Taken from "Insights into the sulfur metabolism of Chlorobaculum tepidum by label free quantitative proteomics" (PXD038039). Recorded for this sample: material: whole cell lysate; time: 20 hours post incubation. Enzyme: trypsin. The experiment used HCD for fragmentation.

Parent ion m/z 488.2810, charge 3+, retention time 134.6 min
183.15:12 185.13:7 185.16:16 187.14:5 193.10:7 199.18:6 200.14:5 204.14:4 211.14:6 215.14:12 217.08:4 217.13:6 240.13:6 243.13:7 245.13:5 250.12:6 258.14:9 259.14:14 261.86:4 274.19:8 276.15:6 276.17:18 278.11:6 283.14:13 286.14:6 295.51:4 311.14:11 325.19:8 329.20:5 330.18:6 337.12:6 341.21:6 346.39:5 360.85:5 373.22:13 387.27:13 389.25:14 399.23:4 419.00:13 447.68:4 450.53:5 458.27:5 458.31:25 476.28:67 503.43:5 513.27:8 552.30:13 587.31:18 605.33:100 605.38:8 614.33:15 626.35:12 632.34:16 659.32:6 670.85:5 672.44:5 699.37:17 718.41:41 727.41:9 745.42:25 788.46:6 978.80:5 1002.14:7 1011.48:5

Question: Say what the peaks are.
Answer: 389.25 y3, 476.28 y4, 605.33 y5, 718.41 y6, 276.17 b2, 632.34 b6, 745.42 b7, 373.22 b7^2+, 458.27 y4-H2O, 587.31 y5-H2O, 329.20 b3-H2O, 330.18 b3-NH3, 614.33 b6-H2O, 727.41 b7-H2O, 187.14 internal TL-CO, 200.14 internal KA, 215.14 internal TL, 217.08 internal ES, 243.13 internal IE, 286.14 internal PST, 399.23 internal PSTL

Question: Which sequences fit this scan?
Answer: FKAPSTLIESITR
Reliability: 99%

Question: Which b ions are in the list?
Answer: b2, b6 and b7.

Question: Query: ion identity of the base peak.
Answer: m/z 605.33 is identified as y5, representing the last 5 residues (ESITR), charge 1+.

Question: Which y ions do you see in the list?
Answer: y3, y4, y5 and y6.

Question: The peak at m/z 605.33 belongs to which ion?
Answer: Ion: y5. m/z: 605.33. Corresponds to the last 5 residues (ESITR), charge 1+.